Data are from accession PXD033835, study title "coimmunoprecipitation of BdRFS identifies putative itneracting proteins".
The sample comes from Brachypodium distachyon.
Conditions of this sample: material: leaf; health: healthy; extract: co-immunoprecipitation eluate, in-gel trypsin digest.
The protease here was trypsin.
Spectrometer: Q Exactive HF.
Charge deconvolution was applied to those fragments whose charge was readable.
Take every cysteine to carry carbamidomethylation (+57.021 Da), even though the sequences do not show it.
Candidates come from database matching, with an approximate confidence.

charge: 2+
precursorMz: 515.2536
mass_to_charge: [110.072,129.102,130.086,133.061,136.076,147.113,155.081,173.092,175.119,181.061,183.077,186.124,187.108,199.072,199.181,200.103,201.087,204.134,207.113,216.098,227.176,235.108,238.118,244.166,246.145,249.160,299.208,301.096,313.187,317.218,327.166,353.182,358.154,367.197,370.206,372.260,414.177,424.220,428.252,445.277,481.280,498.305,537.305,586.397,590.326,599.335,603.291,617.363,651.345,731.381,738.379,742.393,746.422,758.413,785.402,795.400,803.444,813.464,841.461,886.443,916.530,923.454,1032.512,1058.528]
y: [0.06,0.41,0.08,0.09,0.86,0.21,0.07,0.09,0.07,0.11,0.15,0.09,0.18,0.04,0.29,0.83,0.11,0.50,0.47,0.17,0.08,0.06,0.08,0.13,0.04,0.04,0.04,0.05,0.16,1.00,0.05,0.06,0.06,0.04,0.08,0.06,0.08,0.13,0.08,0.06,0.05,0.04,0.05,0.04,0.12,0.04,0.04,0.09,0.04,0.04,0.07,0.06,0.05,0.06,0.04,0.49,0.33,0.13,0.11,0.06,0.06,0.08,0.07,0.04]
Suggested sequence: AYGSNIGGYK (confidence 0.95)
PTMs: none
Theoretical neutral mass: 1028.4927 Da
Backbone bonds with an ion: 7 of 9
From protein: Glucose-1-phosphate adenylyltransferase (LOC100832788, I1I399)
Taxon: Brachypodium distachyon
Measured neutral mass: 1028.493 Da
Order not fixed by the main ion series: A1-Y2, G8-Y9
Matched peaks: 129.10 = y1-H2O+; 130.09 = y1-NH3+; 136.08 = Imm-Y; 147.11 = y1+; 207.11 = a2+; 235.11 = b2+; 367.20 = y3+; 424.22 = y4+; 537.31 = y5+; 651.35 = y6+; 738.38 = y7+; 795.40 = y8+